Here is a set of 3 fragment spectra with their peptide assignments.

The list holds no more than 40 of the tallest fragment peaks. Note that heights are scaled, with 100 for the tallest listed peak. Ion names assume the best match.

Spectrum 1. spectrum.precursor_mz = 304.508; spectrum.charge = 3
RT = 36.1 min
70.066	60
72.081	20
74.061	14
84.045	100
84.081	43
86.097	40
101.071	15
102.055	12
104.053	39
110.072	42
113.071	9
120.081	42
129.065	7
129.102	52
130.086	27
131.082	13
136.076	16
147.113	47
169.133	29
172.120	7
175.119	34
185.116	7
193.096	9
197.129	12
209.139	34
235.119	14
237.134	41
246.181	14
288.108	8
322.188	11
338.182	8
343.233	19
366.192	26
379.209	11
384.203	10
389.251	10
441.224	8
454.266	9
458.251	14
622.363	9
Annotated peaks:
mz,ion
147.113,y1
74.061,y1^2+
246.181,y2
343.233,y3
172.120,y3^2+
237.134,b2
384.203,b3
441.224,b4
129.102,y1-H2O
130.086,y1-NH3
454.266,y4-NH3
366.192,b3-H2O
209.139,a2
169.133,internal PV-CO
197.129,internal PV
70.066,imm(P)
72.081,imm(V)
84.045,imm(Q-NH3)
84.081,imm(K-NH3)
101.071,imm(Q)
110.072,imm(H)
120.081,imm(F)
Candidate sequences:
  HVFGQPVK - 0.99

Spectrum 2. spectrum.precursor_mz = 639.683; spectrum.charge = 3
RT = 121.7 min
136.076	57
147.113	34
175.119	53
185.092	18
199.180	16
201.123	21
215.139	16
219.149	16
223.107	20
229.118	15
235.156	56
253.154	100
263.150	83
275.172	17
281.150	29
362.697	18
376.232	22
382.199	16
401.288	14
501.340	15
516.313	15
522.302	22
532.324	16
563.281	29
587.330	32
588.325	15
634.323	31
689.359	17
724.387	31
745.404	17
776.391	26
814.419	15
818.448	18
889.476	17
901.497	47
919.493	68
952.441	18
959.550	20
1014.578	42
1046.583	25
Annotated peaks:
mz,ion
175.119,y1
401.288,y3
516.313,y4
959.550,y8
1046.583,y9
587.330,b5
724.387,b6
362.697,b6^2+
588.325,y10-H2O^2+
Candidate sequences:
  VRFPSHFSSDLKDLLR - 0.90

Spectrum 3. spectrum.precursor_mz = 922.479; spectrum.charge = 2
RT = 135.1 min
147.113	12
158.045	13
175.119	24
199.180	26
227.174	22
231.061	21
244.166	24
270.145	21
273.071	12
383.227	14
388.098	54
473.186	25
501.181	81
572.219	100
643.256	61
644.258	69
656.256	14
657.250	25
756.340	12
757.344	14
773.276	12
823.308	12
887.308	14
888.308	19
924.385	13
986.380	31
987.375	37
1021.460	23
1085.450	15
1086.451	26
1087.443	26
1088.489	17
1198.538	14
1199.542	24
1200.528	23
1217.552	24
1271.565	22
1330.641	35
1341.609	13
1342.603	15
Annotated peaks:
mz,ion
147.113,y1
244.166,y2
1217.552,y10
1330.641,y11
227.174,b2
1199.542,y10-H2O
1200.528,y10-NH3
383.227,b4-H2O
199.180,a2
Candidate sequences:
  LLSSILEEQLDEETPK - 0.90

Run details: Species of origin: Mus musculus. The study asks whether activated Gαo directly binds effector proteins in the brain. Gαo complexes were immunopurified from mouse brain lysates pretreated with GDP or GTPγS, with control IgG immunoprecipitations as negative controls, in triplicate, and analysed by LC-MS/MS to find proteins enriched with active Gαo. Recorded for this sample: material: whole brain lysate immunoprecipitate; treatment: anti-Gαo IP, GDP; dose: 100 µM nucleotide; extract: gel plug in-gel tryptic digest. Digestion was done with trypsin. Tandem mass spectra were obtained on Q Exactive Plus by means of HCD fragmentation.